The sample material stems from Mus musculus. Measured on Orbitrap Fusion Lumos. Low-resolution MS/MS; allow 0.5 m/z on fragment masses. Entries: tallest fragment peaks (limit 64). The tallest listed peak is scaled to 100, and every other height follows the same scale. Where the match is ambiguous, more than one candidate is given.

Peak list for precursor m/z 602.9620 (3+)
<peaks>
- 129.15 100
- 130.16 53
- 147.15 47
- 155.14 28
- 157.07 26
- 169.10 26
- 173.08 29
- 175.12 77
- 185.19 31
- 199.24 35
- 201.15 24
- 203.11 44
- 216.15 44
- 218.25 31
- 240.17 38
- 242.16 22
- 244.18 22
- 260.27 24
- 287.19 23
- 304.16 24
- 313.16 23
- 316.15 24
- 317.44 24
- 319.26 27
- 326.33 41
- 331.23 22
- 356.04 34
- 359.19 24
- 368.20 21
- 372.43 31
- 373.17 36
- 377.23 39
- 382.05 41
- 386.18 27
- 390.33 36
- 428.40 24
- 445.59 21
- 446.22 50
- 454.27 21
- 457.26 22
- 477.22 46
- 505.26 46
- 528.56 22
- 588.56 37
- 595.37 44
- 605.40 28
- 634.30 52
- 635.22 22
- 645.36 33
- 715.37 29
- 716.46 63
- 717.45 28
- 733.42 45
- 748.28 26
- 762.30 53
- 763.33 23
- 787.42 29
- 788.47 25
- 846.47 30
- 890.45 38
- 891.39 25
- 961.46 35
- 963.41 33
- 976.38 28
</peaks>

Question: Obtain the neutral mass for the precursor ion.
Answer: M = (m/z − 1.00728) × 3 = 1805.864 Da.

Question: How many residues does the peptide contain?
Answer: Peptide length = 16 residues.

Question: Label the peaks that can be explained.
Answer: 147.15 -> y1 +K; 218.25 -> y2 +A; 319.26 -> y3 +T; 390.33 -> y4 +A; 477.22 -> y5 +S; 605.40 -> y6 +Q; 733.42 -> y7 +Q; 846.47 -> y8 +L; 240.17 -> b2 +(pyro)-QQ; 377.23 -> b3 +H; 505.26 -> b4 +Q; 634.30 -> b5 +E; 762.30 -> b6 +Q; 890.45 -> b7 +Q; 961.46 -> b8 +A; 129.15 -> y1-H2O; 201.15 -> y2-NH3; 359.19 -> b3-H2O; 635.22 -> b5 M+1; 763.33 -> b6 M+1; 891.39 -> b7 M+1

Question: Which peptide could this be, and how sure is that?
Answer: (pyro)-QQHQEQQALQQSATAK - 99%

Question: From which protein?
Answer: Early endosome antigen 1 (Eea1, Q8BL66), residues 488 to 503.

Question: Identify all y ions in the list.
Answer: y1, y2, y3, y4, y5, y6, y7 and y8.